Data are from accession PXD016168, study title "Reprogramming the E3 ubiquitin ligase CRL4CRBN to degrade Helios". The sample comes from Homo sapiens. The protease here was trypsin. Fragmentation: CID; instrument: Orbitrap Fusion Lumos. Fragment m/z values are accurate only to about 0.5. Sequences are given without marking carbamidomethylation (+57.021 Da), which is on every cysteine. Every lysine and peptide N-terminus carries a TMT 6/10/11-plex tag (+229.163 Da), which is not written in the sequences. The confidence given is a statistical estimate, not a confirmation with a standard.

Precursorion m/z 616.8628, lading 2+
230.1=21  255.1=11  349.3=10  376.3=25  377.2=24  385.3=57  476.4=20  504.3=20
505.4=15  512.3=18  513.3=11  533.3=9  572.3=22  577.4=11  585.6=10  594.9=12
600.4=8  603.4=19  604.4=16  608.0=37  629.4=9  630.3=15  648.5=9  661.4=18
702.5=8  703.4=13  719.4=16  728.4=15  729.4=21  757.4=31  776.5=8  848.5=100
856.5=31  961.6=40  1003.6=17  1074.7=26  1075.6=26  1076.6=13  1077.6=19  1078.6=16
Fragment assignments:
y3 +LPR	385.3
y7	757.4
y8 +V	856.5
b1 +F	377.2
b2 +V	476.4
b3 +T	577.4
b4 +A	648.5
b5 +A	719.4
b6 +E	848.5
b7 +L	961.6
y2-NH3	255.1
b4-H2O	630.3
a1	349.3
precursor-H2O²⁺	608.0
Peptide: FVTAAELPR (99%)
Formula: C54[13C]4H94N13[15N]O15 | Share of listed intensity explained: 50% | Bond coverage: 7 of 8 | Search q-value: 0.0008 | Protein's organism: Homo sapiens | Precursor neutral mass: 1231.711 Da | Residues the ladder does not order: P8-R9